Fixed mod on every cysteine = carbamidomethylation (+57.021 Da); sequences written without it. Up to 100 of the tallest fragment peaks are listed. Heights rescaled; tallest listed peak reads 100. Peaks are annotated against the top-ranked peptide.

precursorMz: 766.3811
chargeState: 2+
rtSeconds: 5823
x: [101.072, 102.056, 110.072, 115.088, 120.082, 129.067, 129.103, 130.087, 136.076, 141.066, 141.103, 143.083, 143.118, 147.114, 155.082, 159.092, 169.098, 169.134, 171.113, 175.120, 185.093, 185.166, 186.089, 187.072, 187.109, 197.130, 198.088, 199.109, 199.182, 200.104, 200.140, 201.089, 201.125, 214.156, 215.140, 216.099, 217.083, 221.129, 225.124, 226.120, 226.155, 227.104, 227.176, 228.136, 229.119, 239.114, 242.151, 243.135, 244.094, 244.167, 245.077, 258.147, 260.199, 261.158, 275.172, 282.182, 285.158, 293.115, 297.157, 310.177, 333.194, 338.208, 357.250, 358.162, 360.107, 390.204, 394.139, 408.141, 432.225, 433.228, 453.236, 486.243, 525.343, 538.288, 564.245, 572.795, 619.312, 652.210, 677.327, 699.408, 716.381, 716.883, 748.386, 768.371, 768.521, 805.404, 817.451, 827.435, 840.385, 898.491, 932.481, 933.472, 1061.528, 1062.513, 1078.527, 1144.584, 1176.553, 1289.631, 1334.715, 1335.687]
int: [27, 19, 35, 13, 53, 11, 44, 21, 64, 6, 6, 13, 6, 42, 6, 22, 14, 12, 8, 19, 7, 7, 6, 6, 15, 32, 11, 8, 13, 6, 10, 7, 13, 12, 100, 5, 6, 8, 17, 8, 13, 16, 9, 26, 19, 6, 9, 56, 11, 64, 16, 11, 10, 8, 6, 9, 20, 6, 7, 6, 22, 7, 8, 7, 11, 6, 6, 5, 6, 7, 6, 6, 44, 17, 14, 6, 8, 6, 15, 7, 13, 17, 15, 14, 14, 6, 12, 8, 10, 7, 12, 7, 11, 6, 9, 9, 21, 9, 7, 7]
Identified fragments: 147.11 y1 +K, 244.17 y2 +P, 357.25 y3 +L, 525.34 y5 +PA, 817.45 y7 +YE, 932.48 y8 +D, 1061.53 y9 +E, 1176.55 y10 +D, 1289.63 y11 +L, 243.14 b2 +EL, 129.10 y1-H2O, 130.09 y1-NH3, 226.16 y2-H2O, 225.12 b2-H2O, 338.21 b3-H2O, 453.24 b4-H2O, 102.06 a1, 215.14 a2, 282.18 internal PAL, 358.16 internal LDE, 360.11 internal DED, 408.14 internal EDY, 136.08 Imm-Y
Leading candidate: ELLDEDYEPALPK - 99%
Modifications: none
Chemical formula: C69H106N14O25
Calculated mass: 1530.7454 Da
Explained intensity: 40%
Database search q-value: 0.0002
Source protein: Pyrimidine-specific carbamoyl phosphate synthase-aspartate carbamoyl transferase (URA2, A0A1D8PTD1)
Residues: 84-96

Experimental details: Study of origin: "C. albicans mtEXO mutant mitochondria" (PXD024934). The origin of the sample is Candida albicans. The sample: material: isolated mitochondria; extract: FASP trypsin digest. The proteins had been digested by trypsin. Spectra from LTQ Orbitrap Elite, fragmentation method HCD.